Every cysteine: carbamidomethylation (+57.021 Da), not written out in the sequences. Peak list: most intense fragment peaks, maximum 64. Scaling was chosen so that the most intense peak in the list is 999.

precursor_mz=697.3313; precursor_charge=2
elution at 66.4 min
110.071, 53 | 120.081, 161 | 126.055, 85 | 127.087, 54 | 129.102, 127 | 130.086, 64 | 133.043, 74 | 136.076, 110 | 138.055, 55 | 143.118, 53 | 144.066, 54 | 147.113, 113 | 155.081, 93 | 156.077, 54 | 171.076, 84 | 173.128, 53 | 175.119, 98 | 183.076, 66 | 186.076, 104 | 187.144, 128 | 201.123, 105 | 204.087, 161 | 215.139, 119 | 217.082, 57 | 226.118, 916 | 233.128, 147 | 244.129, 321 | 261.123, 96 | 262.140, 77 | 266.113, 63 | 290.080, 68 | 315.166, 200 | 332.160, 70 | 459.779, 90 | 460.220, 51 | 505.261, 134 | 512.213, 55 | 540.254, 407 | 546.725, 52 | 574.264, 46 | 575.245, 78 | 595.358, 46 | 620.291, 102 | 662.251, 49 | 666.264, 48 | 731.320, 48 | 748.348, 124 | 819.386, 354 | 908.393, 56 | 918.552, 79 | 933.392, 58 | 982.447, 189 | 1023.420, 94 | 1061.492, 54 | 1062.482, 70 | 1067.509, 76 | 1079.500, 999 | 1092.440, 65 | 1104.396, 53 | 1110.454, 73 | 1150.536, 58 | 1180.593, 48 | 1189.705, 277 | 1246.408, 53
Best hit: [Carbamyl]-SLAPYAQDTQEK [strong, 90%]
Mods: carbamylation on the N-terminus; Intensity explained: 61%; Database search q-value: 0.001; Protein: Apolipoprotein A-IV (APOA4, P06727); Protein's organism: Homo sapiens; Measured neutral mass: 1392.648 Da
Fragment annotation: {"1079.500": "y(9)", "226.118": "b(2)-H2O", "540.254": "y(9)²⁺", "819.386": "y(7)", "244.129": "b(2)", "315.166": "b(3)", "982.447": "y(8)", "233.128": "internal PY-CO", "505.261": "y(4)", "129.102": "y(1)-H2O", "748.348": "y(6)", "147.113": "y(1)", "136.076": "Y immonium", "620.291": "y(5)", "261.123": "internal PY", "575.245": "internal PYAQD", "1062.482": "y(9)-NH3", "332.160": "internal APY", "130.086": "y(1)-NH3", "1150.536": "y(10)", "217.082": "internal DT", "1061.492": "y(9)-H2O", "460.220": "internal PYAQ", "731.320": "y(6)-NH3"}

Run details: The sample was obtained from Homo sapiens. Spatial proteomics of human lumbar intervertebral discs from a young and an aged cadaver, sampling 11 locations (outer and inner annulus fibrosus, nucleus pulposus and transition zone) across three disc levels to build a reference proteome and describe age-related changes. Conditions of this sample: material: intervertebral disc; extract: 4M guanidine hydrochloride extract, tryptic peptides; fraction: high pH reversed-phase fraction 2. The enzyme used for digestion was trypsin. Spectra were recorded on Orbitrap Fusion Lumos using HCD fragmentation.